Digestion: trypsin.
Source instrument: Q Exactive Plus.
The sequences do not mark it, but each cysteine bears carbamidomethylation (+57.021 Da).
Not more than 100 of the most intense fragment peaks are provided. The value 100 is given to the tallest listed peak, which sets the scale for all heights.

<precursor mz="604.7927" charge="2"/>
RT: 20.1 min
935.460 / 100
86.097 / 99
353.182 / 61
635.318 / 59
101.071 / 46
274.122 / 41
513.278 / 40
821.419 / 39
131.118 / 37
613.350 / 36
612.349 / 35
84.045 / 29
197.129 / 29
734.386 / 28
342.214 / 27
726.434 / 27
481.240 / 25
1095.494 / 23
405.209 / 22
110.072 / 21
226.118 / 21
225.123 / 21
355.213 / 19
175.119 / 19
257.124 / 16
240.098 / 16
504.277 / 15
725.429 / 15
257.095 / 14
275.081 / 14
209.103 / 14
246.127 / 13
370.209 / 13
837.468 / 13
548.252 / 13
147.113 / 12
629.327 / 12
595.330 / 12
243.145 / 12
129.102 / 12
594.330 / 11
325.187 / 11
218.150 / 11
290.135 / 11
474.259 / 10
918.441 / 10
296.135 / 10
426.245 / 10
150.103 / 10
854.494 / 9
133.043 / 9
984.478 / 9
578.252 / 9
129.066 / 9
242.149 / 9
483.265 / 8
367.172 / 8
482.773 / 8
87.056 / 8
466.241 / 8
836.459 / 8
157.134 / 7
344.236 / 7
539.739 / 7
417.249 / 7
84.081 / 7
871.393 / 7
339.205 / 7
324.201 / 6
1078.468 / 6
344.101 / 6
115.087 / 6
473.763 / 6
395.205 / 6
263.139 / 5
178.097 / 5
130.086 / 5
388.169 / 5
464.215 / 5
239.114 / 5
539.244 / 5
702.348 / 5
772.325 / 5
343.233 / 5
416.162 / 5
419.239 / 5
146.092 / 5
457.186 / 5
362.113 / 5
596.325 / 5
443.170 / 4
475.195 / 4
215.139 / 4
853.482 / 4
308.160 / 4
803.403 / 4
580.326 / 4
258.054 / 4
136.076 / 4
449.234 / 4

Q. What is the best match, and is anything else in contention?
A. ICNSVMVTER
Confidence: very high, 99%
Alternatives: none in contention

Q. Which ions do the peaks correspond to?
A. 84.045 (E-H2O immonium), 86.097 (L/I immonium), 87.056 (N immonium), 133.043 (C(cam) immonium), 175.119 (y1), 246.127 (a2), 274.122 (b2), 344.101 (int(CNS-H2O)), 362.113 (int(CNS)), 388.169 (b3), 405.209 (y3), 457.186 (b4-H2O), 475.195 (b4), 504.277 (y4), 539.244 (y9-H2O²⁺), 539.739 (y9-NH3²⁺), 548.252 (y9²⁺), 635.318 (y5), 734.386 (y6), 803.403 (y7-H2O), 821.419 (y7), 918.441 (y8-NH3), 935.460 (y8), 1078.468 (y9-NH3), 1095.494 (y9)

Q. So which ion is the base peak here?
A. The ion observed at m/z 935.460 is y8. It represents the last 8 residues (NSVMVTER), charge 1+.

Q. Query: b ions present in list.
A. b2, b3 and b4.

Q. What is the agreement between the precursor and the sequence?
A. Compared with the calculated m/z (604.7917), the error amounts to +1.6 ppm.